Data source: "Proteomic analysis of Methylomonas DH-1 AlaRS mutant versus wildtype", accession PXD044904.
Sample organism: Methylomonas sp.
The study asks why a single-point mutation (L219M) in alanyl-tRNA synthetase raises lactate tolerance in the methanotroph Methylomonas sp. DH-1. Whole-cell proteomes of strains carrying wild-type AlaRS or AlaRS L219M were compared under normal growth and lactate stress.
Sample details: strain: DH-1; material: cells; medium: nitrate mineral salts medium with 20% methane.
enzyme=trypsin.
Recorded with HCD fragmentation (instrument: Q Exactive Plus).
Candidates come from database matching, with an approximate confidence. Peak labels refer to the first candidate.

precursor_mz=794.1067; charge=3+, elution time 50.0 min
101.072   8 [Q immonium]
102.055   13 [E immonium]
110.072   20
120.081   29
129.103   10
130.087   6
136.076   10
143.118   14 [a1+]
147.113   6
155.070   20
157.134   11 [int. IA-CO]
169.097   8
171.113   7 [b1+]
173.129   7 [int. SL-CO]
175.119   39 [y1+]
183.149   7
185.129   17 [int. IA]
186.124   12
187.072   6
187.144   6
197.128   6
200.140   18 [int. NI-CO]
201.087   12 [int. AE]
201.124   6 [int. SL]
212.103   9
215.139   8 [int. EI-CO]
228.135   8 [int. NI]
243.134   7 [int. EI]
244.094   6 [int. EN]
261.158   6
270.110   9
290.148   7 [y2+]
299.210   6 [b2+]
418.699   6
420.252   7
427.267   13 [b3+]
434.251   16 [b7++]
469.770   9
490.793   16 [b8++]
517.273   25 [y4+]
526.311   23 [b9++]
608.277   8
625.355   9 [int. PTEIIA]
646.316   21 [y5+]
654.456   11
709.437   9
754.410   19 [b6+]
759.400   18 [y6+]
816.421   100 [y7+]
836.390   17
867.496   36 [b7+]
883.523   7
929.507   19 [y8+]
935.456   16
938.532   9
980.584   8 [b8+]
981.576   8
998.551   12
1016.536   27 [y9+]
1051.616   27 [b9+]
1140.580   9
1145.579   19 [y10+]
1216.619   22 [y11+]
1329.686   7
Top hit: (+57.02)-LKQPTEIIAIAESLGLENIDR
Confidence in the match: probable, 90%
Close rivals: -
Modifications: carbamidomethylation on the N-terminus
Chemical formula: C104H178N28O35
Precursor error: -1.1 ppm
Share of listed intensity explained: 67%
Cleavages seen: 17 of 20
Protein: Transcription termination factor Rho (rho, A0A177NYE6)
Position in protein: 8-28
Precursor neutral mass: 2379.298 Da